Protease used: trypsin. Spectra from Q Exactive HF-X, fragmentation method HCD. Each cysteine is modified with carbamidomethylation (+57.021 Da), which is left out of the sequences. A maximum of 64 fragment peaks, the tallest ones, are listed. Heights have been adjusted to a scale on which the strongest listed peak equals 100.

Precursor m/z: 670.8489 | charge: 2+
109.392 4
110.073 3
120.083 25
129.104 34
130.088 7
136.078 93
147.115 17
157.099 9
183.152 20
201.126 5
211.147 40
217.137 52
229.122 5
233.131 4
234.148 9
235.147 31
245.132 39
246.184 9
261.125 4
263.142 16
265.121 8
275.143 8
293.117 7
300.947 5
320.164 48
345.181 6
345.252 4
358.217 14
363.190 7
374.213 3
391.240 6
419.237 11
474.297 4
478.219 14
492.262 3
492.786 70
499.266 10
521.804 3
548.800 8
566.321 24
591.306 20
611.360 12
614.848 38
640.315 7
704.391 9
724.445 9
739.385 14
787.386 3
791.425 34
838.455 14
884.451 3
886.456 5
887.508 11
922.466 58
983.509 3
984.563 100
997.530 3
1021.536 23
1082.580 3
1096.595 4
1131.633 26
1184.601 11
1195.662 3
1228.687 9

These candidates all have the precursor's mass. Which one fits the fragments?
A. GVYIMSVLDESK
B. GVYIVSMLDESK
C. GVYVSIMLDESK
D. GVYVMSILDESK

Answer: D, GVYVMSILDESK. b and y ion matches: 9 for A, 9 for B, 11 for C and 13 for D.

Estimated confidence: high, 99%
Interpreted peaks: 129.104 = a2, 130.088 = y1-NH3, 136.078 = immonium Y, 147.115 = y1, 157.099 = b2, 234.148 = y2, 320.164 = b3, 345.181 = y3-H2O, 363.190 = y3, 391.240 = a4, 419.237 = b4, 478.219 = y4, 591.306 = y5, 704.391 = y6, 791.425 = y7, 922.466 = y8, 1021.536 = y9, 1184.601 = y10